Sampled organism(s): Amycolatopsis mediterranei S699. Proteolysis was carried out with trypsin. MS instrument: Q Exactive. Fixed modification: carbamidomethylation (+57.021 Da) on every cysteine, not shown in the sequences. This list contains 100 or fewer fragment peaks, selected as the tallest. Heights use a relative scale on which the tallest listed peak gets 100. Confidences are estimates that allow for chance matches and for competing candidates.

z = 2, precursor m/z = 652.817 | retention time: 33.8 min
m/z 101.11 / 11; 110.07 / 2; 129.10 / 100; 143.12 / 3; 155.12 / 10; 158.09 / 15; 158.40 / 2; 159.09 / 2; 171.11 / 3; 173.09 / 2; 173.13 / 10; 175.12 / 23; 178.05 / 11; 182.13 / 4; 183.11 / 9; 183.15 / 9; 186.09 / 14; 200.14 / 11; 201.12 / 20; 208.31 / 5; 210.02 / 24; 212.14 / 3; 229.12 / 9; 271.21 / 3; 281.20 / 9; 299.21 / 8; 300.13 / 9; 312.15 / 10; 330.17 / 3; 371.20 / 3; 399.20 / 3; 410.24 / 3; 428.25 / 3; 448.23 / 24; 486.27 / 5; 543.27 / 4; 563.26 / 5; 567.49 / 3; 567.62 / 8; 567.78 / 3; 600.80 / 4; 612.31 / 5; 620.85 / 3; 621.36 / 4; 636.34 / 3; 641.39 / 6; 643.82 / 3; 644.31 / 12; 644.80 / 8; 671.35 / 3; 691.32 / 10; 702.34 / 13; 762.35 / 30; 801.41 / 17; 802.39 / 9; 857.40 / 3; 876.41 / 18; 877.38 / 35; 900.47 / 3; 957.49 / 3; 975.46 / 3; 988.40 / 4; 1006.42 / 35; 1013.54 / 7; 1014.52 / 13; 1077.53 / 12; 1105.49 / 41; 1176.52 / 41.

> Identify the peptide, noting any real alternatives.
{"KAVEDAQDSWR": 0.99}

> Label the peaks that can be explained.
101.11 a1; 143.12 internal AV-CO; 158.09 y1-NH3; 159.09 imm(W); 171.11 internal AV; 175.12 y1; 182.13 b2-H2O; 183.11 b2-NH3; 200.14 b2; 201.12 internal VE-CO; 229.12 internal VE; 271.21 a3; 281.20 b3-H2O; 299.21 b3; 410.24 b4-H2O; 428.25 b4; 448.23 y3; 543.27 b5; 563.26 y4; 644.31 parent-NH3²⁺; 691.32 y5; 762.35 y6; 857.40 b8; 877.38 y7; 988.40 y8-H2O; 1006.42 y8; 1105.49 y9; 1176.52 y10

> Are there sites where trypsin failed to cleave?
No cut occurred after K1, so the count is 1.

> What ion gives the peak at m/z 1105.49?
m/z 1105.49 corresponds to y9, i.e. the last 9 residues (VEDAQDSWR), charge 1+.

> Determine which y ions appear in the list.
y1, y3, y4, y5, y6, y7, y8, y9 and y10.

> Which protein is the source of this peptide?
6-phosphogluconate dehydrogenase, decarboxylating (RAM_02020, A0A9R0NQT7), residues 398 to 408.